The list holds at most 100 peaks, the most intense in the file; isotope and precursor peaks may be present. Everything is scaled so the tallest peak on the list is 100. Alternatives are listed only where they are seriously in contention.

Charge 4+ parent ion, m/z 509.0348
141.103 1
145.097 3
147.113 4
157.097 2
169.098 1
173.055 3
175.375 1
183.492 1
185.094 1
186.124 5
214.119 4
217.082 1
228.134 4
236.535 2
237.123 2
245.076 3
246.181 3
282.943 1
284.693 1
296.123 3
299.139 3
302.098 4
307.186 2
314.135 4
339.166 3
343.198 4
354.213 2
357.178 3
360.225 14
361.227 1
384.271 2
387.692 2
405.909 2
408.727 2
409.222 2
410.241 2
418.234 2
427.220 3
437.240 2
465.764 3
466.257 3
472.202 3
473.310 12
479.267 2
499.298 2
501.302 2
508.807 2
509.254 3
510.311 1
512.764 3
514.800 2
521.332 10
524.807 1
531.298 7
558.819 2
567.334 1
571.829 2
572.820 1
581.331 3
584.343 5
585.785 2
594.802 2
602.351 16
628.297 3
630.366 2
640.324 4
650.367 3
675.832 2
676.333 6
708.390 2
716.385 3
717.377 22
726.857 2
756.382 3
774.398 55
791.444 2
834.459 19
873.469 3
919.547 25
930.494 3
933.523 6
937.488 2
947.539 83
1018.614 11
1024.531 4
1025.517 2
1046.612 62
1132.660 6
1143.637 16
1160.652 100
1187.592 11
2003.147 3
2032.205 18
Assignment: RVKHPSEIVNVGDEINVK [near certain, 99%]
Modified residues: none; Elemental formula: C88H149N27O28; Precursor mass error: +1.7 ppm; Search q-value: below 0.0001
Ions assigned:
m/z 147.113: y1 +K
m/z 246.181: y2 +V
m/z 360.225: y3 +N
m/z 473.310: y4 +I
m/z 602.351: y5 +E
m/z 717.377: y6 +D
m/z 774.398: y7 +G
m/z 873.469: y8 +V
m/z 437.240: y8^2
m/z 384.271: b3 +RVK
m/z 521.332: b4 +H
m/z 834.459: b7 +PSE
m/z 947.539: b8 +I
m/z 1046.612: b9 +V
m/z 1160.652: b10 +N
m/z 630.366: b11^2 +V
m/z 716.385: b13^2 +GD
m/z 343.198: y3-NH3
m/z 584.343: y5-H2O
m/z 756.382: y7-H2O
m/z 930.494: y17-NH3^2
m/z 408.727: b7-H2O^2
m/z 409.222: b7-NH3^2
m/z 465.764: b8-NH3^2
m/z 514.800: b9-H2O^2
m/z 1143.637: b10-NH3
m/z 571.829: b10-H2O^2
m/z 650.367: b12-NH3^2
m/z 919.547: a8
m/z 1018.614: a9
m/z 1132.660: a10
m/z 157.097: internal-VG
m/z 173.055: internal-GD
m/z 185.094: internal-PS
m/z 186.124: internal-VN-CO
m/z 214.119: internal-VN
m/z 217.082: internal-SE
m/z 228.134: internal-IN
m/z 245.076: internal-DE
m/z 296.123: internal-PSE-H2O
m/z 302.098: internal-GDE
m/z 314.135: internal-PSE
m/z 339.166: internal-EIN-H2O
m/z 357.178: internal-EIN
m/z 427.220: internal-PSEI
m/z 472.202: internal-DEIN
m/z 361.227: y3 isotope

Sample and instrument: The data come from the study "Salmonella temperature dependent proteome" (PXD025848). Organism of origin: Salmonella enterica subsp. enterica serovar Typhimurium str. 14028S. The sample: strain: 14028s (NCTC 12023); genotype: wild type; material: whole cell lysate; treatment: growth temperature 20 °C; medium: LB medium. Enzymatic digestion was performed using trypsin. Run on Q Exactive.